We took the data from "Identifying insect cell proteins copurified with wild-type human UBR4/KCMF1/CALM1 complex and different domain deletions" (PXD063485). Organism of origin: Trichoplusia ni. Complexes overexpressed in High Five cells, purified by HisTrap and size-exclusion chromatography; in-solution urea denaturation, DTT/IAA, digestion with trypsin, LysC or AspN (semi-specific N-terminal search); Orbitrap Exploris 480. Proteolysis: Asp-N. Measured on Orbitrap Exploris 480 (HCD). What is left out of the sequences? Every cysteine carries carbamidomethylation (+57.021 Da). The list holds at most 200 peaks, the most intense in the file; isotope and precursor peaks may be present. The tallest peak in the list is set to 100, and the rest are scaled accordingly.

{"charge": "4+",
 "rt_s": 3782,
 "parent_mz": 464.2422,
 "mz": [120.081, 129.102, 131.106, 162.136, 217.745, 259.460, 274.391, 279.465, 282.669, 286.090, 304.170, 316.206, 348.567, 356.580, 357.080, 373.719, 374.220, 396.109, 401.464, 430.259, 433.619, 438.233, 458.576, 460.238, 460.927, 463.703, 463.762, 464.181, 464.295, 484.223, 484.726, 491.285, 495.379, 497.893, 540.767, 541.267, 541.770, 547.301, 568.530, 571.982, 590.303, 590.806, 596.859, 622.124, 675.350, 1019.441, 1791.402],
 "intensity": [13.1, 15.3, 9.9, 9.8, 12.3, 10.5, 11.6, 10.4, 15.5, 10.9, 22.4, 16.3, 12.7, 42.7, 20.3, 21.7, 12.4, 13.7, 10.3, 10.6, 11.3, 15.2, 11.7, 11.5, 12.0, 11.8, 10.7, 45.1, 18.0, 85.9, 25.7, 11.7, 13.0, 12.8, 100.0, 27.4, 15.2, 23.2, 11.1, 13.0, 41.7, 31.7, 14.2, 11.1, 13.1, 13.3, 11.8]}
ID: DFRKQVLACEERFR [probable, 90%]
Elemental formula: C80H128N26O23S | Precursor mass error: +1.6 ppm | Share of listed intensity explained: 42% | Cleavages seen: 5 of 13 | Organism: Trichoplusia ni | Residues whose order the peaks leave open: D1-K4, A8-E10, E11-R14
Ions assigned: 304.170 y4²⁺, 484.223 y7²⁺, 540.767 y8²⁺, 590.303 y9²⁺, 547.301 b4, 120.081 immonium F, 484.726 y7²⁺ 13C, 541.267 y8²⁺ 13C, 541.770 y8²⁺ 13C2, 590.806 y9²⁺ 13C